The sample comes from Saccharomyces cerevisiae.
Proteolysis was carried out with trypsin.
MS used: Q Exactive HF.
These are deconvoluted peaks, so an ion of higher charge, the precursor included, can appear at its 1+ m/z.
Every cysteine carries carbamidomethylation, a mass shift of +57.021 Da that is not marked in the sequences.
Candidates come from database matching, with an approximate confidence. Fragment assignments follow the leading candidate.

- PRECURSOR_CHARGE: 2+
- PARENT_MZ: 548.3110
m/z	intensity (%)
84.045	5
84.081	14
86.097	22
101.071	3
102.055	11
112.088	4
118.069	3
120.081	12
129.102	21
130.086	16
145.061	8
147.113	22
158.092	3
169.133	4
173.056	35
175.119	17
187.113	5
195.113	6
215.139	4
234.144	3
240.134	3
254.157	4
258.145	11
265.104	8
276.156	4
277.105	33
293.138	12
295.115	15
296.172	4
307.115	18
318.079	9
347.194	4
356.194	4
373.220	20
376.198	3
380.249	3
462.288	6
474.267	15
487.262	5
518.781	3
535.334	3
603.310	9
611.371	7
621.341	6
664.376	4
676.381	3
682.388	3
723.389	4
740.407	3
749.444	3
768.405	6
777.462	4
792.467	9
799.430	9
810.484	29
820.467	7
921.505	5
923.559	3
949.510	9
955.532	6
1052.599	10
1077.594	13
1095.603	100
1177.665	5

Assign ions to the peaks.
y1 (147.113), y2 (276.156), y3 (347.194), y7 (810.484), y8^2 (462.288), b1 (173.056), b7 (820.467), b8 (949.510), y1-18 (129.102), y1-17 (130.086), y7-18 (792.467), a1 (145.061), a2 (258.145), internal PRPLA (535.334), internal PRPLAE (664.376), imm E-18 (84.045), imm K-17 (84.081), imm L/I (86.097), imm E (102.055), imm R-17 (112.088)

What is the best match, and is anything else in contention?
[Carbamyl]-ELPRPLAEK, 90%

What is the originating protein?
Galactokinase (GAL1, P04385), residues 20 to 28.